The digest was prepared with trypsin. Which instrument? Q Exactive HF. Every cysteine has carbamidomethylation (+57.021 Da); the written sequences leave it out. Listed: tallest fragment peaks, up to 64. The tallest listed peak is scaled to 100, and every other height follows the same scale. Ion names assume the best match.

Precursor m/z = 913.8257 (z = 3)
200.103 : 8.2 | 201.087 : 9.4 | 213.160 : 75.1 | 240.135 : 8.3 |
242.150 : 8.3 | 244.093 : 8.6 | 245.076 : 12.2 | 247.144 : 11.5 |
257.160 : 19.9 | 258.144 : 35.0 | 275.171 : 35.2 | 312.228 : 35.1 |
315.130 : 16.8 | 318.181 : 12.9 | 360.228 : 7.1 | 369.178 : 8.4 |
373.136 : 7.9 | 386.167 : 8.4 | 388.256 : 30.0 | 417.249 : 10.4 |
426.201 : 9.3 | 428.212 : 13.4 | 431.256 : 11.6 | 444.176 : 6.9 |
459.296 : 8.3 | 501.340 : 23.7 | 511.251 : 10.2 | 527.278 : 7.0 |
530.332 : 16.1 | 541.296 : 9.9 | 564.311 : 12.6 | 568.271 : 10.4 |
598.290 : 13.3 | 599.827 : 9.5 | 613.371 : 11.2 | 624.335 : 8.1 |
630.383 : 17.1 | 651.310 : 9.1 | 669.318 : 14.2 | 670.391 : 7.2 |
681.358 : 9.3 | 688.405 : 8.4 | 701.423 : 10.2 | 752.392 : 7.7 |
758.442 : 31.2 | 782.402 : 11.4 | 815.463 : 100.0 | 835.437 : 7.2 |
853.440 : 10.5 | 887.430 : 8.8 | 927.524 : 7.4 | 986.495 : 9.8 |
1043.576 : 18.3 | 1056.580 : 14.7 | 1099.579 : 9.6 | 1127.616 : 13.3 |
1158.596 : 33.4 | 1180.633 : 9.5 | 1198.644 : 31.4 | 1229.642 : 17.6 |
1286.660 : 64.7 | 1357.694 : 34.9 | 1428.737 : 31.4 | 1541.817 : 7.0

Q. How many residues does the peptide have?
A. Peptide length = 29 residues.

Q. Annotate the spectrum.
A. y2 (275.17), y3 (388.26), y4 (501.34), y5 (630.38), y6 (701.42), y7 (758.44), y8 (815.46), y10 (1043.58), y11 (1158.60), y12 (1229.64), y13 (1286.66), y14 (1357.69), y15 (1428.74), y16 (1541.82), b2 (213.16), b3 (312.23), b4 (459.30), b5 (530.33), b7 (688.41), b10 (927.52), b11 (1056.58), b12 (1127.62), b13 (1198.64), y2-H2O (257.16), y2-NH3 (258.14), b6-H2O (613.37), b7-H2O (670.39), b13-H2O (1180.63), internal AAG (200.10), internal AE (201.09), internal PAA (240.14), internal IQ (242.15), internal GAD (244.09), internal DE (245.08), internal VF (247.14), internal AGAD (315.13), internal VFA (318.18), internal IVF (360.23), internal PAAE (369.18), internal GADE (373.14), internal PAAEAA (511.25)

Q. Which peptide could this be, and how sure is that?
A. VIVFATGPAAEAAIAAGADEVGGAELIQK (99%)

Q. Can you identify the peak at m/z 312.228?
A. It is b3 at m/z 312.228: the first 3 residues (VIV), charge 1+.

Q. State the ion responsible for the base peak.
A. m/z 815.463, ion y8, the last 8 residues (GGAELIQK), charge 1+.

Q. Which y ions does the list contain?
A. y2, y3, y4, y5, y6, y7, y8, y10, y11, y12, y13, y14, y15 and y16.